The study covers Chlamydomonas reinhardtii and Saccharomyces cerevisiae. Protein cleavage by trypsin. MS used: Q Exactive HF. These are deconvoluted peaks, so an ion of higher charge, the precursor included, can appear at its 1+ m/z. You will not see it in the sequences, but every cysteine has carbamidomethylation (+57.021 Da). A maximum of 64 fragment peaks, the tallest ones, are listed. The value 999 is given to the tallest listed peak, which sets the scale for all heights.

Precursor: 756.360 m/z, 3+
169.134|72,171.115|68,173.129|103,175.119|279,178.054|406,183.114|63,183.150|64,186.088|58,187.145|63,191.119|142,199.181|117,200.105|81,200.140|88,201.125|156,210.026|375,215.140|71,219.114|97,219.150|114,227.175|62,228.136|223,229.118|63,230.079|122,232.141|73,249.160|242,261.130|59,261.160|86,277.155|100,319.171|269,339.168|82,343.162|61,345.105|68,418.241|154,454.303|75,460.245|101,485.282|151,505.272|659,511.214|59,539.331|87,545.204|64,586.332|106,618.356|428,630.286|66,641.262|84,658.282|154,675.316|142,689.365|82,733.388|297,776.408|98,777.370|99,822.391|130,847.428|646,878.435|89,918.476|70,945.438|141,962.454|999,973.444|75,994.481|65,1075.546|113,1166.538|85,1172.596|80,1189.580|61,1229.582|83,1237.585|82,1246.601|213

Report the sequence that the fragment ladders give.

Precursor: m/z 756.360; charge: 3+; neutral mass: 2266.058 Da.

y series, C-terminal end first, starting from the mass of water plus a proton (19.018):
y1 175.119: +156.101 = R
y2 232.141: +57.022 = G
y3 319.171: +87.030 = S
y4 418.241: +99.070 = V
y5 505.272: +87.031 = S
y6 618.356: +113.084 = L/I
y7 733.388: +115.032 = D
y8 847.428: +114.040 = N
y9 962.454: +115.026 = D
y10 1075.546: +113.092 = L/I
y11 1189.580: +114.034 = N
y12 1246.601: +57.021 = G
The gap from the last y ion to the whole peptide (MH+) is 1020.46, which corresponds to a gap, left open

Beginning at a proton (1.007), read the b ions from the N-terminus:
b2 219.114: +218.107 = possibly A + F (order not shown)
b ion 675.316: +456.202 = a gap, left open
b ion 822.391: +147.075 = F

The complement of y 1246.601 lies 199.08 from b 822.391: possibly A + Q (order not shown)

The steps fix [gap 218.107][gap 456.202]F[gap 199.08]GNLDNDLSVSGR, where a mass stands for residues that they leave open. Leu and Ile weigh the same, so both are written L.

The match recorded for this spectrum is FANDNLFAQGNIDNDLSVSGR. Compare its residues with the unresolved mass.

218.107 = FA (calculated 218.106)
456.202 = NDNL (calculated 456.197)
199.08 = AQ (calculated 199.096)
Calculated mass 2266.061 Da; observed 2266.058 Da.

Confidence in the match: near certain
Identified fragments: y9 (962.454); y5 (505.272); y8 (847.428); y6 (618.356); y7 (733.388); y1 (175.119); y3 (319.171); internal NL (228.136); y12 (1246.601); internal LS (201.125); b6-NH3 (658.282); y4 (418.241); b6 (675.316); a2 (191.119); y9-NH3 (945.438); b7 (822.391); internal ND (230.079); y10 (1075.546); internal LS-CO (173.129); b2 (219.114); internal NL-CO (200.140); internal LF (261.160); y12-NH3 (1229.582); internal AQ (200.105); y2 (232.141); internal DND (345.105); b5-NH3 (545.204); internal ID (229.118); internal LS-H2O (183.114); y11 (1189.580); internal DNL (343.162); internal AN (186.088)